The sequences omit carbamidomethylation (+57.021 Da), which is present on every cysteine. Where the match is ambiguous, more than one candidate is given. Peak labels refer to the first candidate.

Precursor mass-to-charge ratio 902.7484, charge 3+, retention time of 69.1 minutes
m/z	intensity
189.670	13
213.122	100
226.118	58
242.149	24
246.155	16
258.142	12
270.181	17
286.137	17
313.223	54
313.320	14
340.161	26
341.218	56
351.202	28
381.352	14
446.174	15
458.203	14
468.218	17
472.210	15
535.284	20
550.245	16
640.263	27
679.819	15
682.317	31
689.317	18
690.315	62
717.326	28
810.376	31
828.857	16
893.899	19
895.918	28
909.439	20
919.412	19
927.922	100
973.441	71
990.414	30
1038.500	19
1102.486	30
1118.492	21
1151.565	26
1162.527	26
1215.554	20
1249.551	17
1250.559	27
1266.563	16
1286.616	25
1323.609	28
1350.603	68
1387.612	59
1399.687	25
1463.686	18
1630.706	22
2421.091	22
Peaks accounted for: 246.16 [y2], 535.28 [y5], 682.32 [y6], 810.38 [y7], 973.44 [y8], 1102.49 [y9], 1215.55 [y10], 1387.61 [y12], 927.92 [y16(2+)], 909.44 [y8-64], 1151.57 [y10-64], 1323.61 [y12-64], 895.92 [y16-64(2+)], 919.41 [y16-17(2+)], 286.14 [b3-18], 550.25 [b5-18], 340.16 [int PQN], 468.22 [int PQNQ], 640.26 [int PQNQGD]
Top hit: TTTYTQGVPQNQGDLEYQM[Oxidation]STTAR
How sure: very likely, 90%
Molecular formula: C112H176N32O44S
Calculated monoisotopic mass: 2705.2239 Da
Intensity explained: 39%

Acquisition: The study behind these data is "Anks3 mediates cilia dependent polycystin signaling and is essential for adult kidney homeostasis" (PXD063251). Sample: Mus musculus. The study asks how Anks3 mediates cilia-dependent polycystin signaling in the kidney. Anks3 was immunoprecipitated from primary kidney cell cultures of an inducible Pkd1 conditional mouse line, with (Pkd1 knockout) or without (wild type) in vitro doxycycline induction, three mice each. The Anks3 interactors and phosphorylation changes were compared by label-free proteomics. Sample details: strain: Pkd1 flox/flox; Pax8rtTA; TetOCre; material: primary kidney cell culture; extract: anti-Anks3 immunoprecipitate, 75 kDa gel band. The enzyme used for digestion was trypsin. The experiment used Q Exactive Plus as its mass spectrometer.